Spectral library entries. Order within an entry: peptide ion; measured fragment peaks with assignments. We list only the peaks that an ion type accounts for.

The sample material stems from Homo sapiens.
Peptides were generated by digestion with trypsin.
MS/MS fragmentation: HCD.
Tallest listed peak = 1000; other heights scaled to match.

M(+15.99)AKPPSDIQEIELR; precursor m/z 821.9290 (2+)
155.081 ... 44 "b2-CH4SO"; 175.119 ... 106 "y1"; 191.085 ... 222 "a2"; 200.139 ... 70 "internal AK"; 219.079 ... 166 "b2";
283.176 ... 67 "b3-CH4SO"; 288.202 ... 85 "y2"; 347.174 ... 66 "b3"; 380.229 ... 32 "b4-CH4SO"; 397.171 ... 38 "internal PPSD";
530.328 ... 34 "y4"; 600.316 ... 89 "y10²⁺"; 648.842 ... 530 "y11²⁺"; 659.372 ... 28 "y5"; 712.889 ... 56 "y12²⁺";
787.429 ... 31 "y6"; 900.513 ... 126 "y7"; 1015.540 ... 27 "y8"; 1102.571 ... 59 "y9"; 1199.624 ... 234 "y10";
1278.666 ... 45 "y11-H2O"; 1279.652 ... 53 "y11-NH3"; 1296.676 ... 1000 "y11"; 1424.770 ... 23 "y12"
Reliability: 99%

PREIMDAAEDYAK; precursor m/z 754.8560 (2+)
102.055 ... 36 "imm. E"; 129.102 ... 468 "y1-H2O"; 130.086 ... 312 "y1-NH3"; 136.076 ... 633 "imm. Y"; 147.113 ... 580 "y1";
200.139 ... 95 "y2-H2O"; 201.086 ... 33 "internal AE"; 201.122 ... 22 "y2-NH3"; 218.150 ... 561 "y2"; 245.076 ... 35 "internal ED";
251.103 ... 51 "internal DY-CO"; 254.161 ... 137 "b2"; 279.098 ... 42 "internal DY"; 316.115 ... 58 "internal AED"; 366.177 ... 54 "b3-NH3";
381.213 ... 563 "y3"; 383.204 ... 54 "b3"; 407.201 ... 82 "b7²⁺"; 442.718 ... 74 "b8²⁺"; 479.264 ... 41 "b4-NH3";
496.234 ... 187 "y4"; 507.242 ... 91 "b9²⁺"; 555.745 ... 40 "b10-H2O²⁺"; 564.752 ... 570 "b10²⁺"; 625.278 ... 67 "y5";
627.329 ... 100 "b5"; 646.280 ... 88 "b11²⁺"; 696.321 ... 63 "y6"; 706.334 ... 21 "y12²⁺"; 742.354 ... 518 "b6";
745.848 ... 158 "prec-H2O²⁺"; 746.345 ... 201 "prec-NH3²⁺"; 767.356 ... 270 "y7"; 813.395 ... 135 "b7"; 856.429 ... 20 "a8";
882.385 ... 57 "y8"; 884.426 ... 153 "b8"; 985.472 ... 39 "a9"; 1013.467 ... 271 "b9"; 1110.498 ... 18 "b10-H2O";
1128.498 ... 1000 "b10"; 1255.556 ... 78 "y11"; 1263.564 ... 47 "a11"; 1291.558 ... 267 "b11"; 1334.599 ... 136 "a12";
1362.600 ... 276 "b12"
Reliability: 99%

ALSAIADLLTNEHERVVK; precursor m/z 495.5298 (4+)
102.055 ... 33 "imm. E"; 110.072 ... 59 "imm. H"; 129.102 ... 134 "y1-H2O"; 130.087 ... 91 "y1-NH3"; 131.082 ... 217 "internal SA-CO";
147.113 ... 145 "y1"; 157.134 ... 1000 "a2"; 159.077 ... 186 "internal SA"; 173.128 ... 42 "y3²⁺"; 185.128 ... 365 "b2";
187.071 ... 50 "internal AD"; 201.123 ... 252 "internal LS"; 215.139 ... 35 "internal LT"; 216.098 ... 33 "internal TN"; 229.118 ... 87 "internal DL";
246.181 ... 51 "y2"; 254.150 ... 115 "b3-H2O"; 272.161 ... 204 "b3"; 300.155 ... 189 "internal IAD"; 325.187 ... 116 "b4-H2O";
343.198 ... 112 "b4"; 371.194 ... 33 "internal AIAD"; 384.229 ... 57 "y6²⁺"; 438.271 ... 37 "b5-H2O"; 456.283 ... 58 "b5";
458.225 ... 35 "internal LTNE"; 501.349 ... 50 "y4"; 505.772 ... 92 "y8²⁺"; 547.294 ... 66 "y9-H2O²⁺"; 556.297 ... 591 "y9²⁺";
603.833 ... 67 "y10-H2O²⁺"; 604.325 ... 94 "y10-NH3²⁺"; 612.839 ... 392 "y10²⁺"; 624.337 ... 49 "b7-H2O"; 630.395 ... 52 "y5";
642.344 ... 58 "b7"; 660.370 ... 38 "y11-H2O²⁺"; 669.381 ... 183 "y11²⁺"; 717.885 ... 35 "y12-H2O²⁺"; 726.894 ... 301 "y12²⁺";
753.408 ... 84 "y13-H2O²⁺"; 762.412 ... 517 "y13²⁺"; 767.454 ... 94 "y6"; 818.955 ... 190 "y14²⁺"; 896.494 ... 46 "y7";
1010.537 ... 59 "y8"; 1111.588 ... 94 "y9"
Reliability: 99%